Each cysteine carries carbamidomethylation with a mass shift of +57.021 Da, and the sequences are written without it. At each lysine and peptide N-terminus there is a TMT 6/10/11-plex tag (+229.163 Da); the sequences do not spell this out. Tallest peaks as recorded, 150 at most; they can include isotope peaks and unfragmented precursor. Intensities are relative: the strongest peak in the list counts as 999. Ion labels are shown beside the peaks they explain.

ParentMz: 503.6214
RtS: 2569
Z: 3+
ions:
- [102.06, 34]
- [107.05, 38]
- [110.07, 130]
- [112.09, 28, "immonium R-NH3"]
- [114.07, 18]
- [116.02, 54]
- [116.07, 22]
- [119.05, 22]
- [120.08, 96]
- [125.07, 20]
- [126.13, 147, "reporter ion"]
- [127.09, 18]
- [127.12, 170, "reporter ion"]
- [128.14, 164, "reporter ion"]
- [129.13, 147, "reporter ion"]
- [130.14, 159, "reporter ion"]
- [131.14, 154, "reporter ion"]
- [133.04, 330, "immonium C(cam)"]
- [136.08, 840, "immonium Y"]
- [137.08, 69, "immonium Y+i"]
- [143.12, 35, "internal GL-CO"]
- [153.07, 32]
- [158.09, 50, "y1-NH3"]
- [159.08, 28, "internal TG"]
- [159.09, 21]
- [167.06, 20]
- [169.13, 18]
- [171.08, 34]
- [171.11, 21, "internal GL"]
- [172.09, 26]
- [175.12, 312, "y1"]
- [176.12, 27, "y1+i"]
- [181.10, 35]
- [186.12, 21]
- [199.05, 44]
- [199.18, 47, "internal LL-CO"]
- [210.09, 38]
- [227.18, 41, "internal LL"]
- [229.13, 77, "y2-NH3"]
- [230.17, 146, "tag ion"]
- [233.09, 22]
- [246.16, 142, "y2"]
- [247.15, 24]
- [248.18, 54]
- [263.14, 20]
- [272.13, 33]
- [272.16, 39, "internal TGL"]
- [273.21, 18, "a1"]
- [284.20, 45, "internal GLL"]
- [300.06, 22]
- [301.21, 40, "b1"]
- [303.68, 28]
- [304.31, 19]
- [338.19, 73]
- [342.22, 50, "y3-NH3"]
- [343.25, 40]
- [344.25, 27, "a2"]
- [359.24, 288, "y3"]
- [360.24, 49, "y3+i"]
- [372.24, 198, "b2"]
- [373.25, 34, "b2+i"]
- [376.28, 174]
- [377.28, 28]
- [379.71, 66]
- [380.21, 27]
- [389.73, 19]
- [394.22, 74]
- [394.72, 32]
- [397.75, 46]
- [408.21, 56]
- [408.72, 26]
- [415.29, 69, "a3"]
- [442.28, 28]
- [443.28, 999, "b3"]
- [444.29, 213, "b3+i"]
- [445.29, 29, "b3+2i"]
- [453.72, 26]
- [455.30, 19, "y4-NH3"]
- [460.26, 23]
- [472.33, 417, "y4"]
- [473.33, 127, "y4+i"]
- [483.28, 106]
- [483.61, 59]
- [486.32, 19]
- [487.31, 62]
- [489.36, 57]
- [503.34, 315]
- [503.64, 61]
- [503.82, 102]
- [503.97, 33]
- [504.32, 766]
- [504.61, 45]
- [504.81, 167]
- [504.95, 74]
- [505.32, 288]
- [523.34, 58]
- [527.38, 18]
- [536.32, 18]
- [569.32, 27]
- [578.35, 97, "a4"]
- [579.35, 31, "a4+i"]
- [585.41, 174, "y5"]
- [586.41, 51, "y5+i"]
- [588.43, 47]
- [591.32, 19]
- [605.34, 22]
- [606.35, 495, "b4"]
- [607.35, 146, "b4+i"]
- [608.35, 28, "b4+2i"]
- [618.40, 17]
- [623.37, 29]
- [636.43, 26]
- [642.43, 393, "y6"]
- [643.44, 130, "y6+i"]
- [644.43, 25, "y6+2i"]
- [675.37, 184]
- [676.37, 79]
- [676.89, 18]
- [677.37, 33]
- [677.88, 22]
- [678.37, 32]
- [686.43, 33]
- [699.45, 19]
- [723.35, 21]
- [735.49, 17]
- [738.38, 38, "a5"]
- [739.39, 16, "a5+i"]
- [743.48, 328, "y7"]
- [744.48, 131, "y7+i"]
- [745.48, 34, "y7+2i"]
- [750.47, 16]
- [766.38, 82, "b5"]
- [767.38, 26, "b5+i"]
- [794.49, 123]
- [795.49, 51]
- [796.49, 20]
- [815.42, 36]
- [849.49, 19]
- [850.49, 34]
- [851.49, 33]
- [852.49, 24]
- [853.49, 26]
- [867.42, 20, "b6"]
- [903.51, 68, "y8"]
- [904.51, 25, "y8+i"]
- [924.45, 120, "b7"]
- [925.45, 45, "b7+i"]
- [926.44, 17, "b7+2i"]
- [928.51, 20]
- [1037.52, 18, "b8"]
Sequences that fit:
  AAAYCTGLLLAR | 99%
Modified residues: only the fixed ones
Molecular formula: C64[13C]4H114N17[15N]O18S
Theoretical neutral mass: 1507.8384 Da
Error: +2.6 ppm
Share of listed intensity explained: 63%
Backbone bonds with an ion: 11 of 11
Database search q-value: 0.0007
Precursor neutral mass: 1507.842 Da
Order taken from the database: none

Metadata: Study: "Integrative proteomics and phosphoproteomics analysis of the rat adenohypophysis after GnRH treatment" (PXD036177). This one is from Rattus norvegicus. Conditions of this sample: material: adenohypophysis; multiplexed conditions: negative control and GnRH (gonadorelin) treated. The peptides come from proteins digested with trypsin. Fragment spectra were generated by HCD and measured on Q Exactive HF.